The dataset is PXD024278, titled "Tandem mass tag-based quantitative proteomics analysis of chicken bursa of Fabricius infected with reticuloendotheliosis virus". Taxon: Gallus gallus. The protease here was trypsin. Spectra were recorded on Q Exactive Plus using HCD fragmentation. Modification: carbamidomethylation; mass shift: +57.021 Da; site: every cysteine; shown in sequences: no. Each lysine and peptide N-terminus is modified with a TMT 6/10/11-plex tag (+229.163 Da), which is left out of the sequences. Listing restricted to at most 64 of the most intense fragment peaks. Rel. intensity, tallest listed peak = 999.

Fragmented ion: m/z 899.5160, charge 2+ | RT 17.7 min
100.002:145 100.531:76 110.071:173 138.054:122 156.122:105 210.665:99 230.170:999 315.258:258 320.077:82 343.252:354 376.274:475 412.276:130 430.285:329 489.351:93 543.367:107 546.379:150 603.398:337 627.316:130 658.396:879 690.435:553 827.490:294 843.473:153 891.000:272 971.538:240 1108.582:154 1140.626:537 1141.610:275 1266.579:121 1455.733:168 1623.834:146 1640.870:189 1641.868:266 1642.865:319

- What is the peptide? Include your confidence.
  LSIDGQQHSGGLK
Confidence: 0.99

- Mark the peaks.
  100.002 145 unassigned
100.531 76 unassigned
110.071 173 imm(H)
138.054 122 unassigned
156.122 105 unassigned
210.665 99 unassigned
230.170 999 whole tag
315.258 258 a1
320.077 82 unassigned
343.252 354 b1
376.274 475 y1
412.276 130 b2-H2O
430.285 329 b2
489.351 93 unassigned
543.367 107 b3
546.379 150 y3
603.398 337 y4
627.316 130 unassigned
658.396 879 b4
690.435 553 y5
827.490 294 y6
843.473 153 b6
891.000 272 precursor-NH3++
971.538 240 b7
1108.582 154 b8
1140.626 537 y9
1141.610 275 unassigned
1266.579 121 unassigned
1455.733 168 unassigned
1623.834 146 unassigned
1640.870 189 unassigned
1641.868 266 unassigned
1642.865 319 unassigned

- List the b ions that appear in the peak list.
  b1, b2, b3, b4, b6, b7 and b8.

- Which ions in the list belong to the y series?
  y1, y3, y4, y5, y6 and y9.